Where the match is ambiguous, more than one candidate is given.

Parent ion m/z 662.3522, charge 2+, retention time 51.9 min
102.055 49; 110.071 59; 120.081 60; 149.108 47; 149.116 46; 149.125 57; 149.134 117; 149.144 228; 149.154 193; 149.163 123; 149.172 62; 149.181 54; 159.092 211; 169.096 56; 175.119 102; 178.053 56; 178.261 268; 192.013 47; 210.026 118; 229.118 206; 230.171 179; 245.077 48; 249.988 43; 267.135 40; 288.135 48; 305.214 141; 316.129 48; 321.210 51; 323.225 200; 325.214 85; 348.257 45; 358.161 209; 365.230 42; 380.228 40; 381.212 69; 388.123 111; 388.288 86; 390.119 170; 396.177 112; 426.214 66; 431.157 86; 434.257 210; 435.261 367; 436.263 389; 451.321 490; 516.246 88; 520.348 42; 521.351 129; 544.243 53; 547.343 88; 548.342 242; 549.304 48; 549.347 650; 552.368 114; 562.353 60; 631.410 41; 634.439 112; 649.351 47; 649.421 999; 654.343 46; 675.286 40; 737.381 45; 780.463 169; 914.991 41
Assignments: 451.321: y1; 552.368: y2; 649.421: y3; 780.463: y4; 229.118: b2; 358.161: b3; 544.243: b4; 675.286: b5; 631.410: y3-H2O; 516.246: a4; 431.157: internal-DEW; 102.055: Imm-E; 159.092: Imm-W; 305.214: intact tag
Interpretation: LDEWMPTK[+304.2071]
Estimated confidence: high
Alternatives: none in contention
Elemental formula: C54[13C]7H95N11[15N]2O17S
Share of listed intensity explained: 34%
Bonds covered: 6 of 7
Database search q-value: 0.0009
Neutral mass: 1322.690 Da
Order not shown by the fragments: L1-D2

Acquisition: Biological source: Mus musculus. The sample: material: heart. Proteolysis: trypsin. Instrument and fragmentation method: Orbitrap Fusion Lumos, HCD.